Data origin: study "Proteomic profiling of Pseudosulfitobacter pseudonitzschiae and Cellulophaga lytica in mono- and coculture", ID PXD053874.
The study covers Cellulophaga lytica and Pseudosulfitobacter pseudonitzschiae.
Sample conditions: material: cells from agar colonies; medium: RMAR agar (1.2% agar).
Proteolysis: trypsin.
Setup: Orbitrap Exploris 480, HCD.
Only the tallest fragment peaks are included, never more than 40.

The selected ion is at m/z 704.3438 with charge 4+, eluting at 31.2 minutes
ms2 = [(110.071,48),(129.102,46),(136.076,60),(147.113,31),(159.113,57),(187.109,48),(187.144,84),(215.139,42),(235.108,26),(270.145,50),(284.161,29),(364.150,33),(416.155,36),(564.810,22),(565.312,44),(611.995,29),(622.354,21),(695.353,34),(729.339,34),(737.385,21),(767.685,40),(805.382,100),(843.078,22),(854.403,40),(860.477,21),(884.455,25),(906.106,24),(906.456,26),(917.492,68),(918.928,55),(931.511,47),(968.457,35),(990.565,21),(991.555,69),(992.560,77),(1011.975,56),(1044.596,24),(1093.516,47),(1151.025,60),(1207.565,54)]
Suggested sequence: VSTILDYSVEGKEEENHFDLAYQK (confidence 99%)
PTMs: none | Molecular formula: C125H188N30O44 | Monoisotopic mass: 2813.3396 Da | Error: +2.3 ppm | Bond coverage: 13 of 23 | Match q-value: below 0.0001 | Protein match: Proline dehydrogenase (Celly_2975, F0RCR0) | Position in protein: 86-109 | Taxon: Cellulophaga lytica
Fragment assignments: 805.382: y20³⁺, 187.144: TI-CO internal, 136.076: immonium Y, 1151.025: y19²⁺, 159.113: a2, 1011.975: y17²⁺, 918.928: y15²⁺, 1207.565: y20²⁺, 270.145: b3-H2O, 187.109: b2, 110.071: immonium H, 1093.516: y18²⁺, 129.102: y1-H2O, 215.139: TI internal, 767.685: y19³⁺, 854.403: y14²⁺, 968.457: y16²⁺, 729.339: y18³⁺, 147.113: y1, 235.108: AY internal, 884.455: y7, 843.078: y21³⁺, 622.354: y5, 737.385: y6